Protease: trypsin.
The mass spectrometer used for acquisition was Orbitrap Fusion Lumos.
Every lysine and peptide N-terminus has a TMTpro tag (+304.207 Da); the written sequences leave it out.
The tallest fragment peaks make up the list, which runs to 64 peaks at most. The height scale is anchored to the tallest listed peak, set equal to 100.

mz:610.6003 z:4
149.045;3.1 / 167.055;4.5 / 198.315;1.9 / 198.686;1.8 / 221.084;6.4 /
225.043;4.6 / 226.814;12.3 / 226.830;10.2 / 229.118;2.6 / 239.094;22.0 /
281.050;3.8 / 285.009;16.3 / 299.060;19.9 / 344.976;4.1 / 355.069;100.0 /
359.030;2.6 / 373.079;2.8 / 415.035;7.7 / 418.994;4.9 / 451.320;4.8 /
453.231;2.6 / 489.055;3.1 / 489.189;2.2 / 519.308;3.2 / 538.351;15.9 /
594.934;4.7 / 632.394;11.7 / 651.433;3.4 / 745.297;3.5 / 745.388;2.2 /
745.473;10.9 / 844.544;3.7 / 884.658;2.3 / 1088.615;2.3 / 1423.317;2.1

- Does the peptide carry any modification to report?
  Modifications to report: none.

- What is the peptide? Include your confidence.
  DVLIVEDIIDSGNTLSK
Est. probability: 99%
Also possible: -

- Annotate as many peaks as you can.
  451.32 y1, 538.35 y2, 651.43 y3, 519.31 b2, 632.39 b3, 745.47 b4, 844.54 b5, 1088.62 b7

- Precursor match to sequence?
  The theoretical value, m/z 610.6014, yields a relative error of -1.8 ppm.

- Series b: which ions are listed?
  b2, b3, b4, b5 and b7.

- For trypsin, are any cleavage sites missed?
  No, none.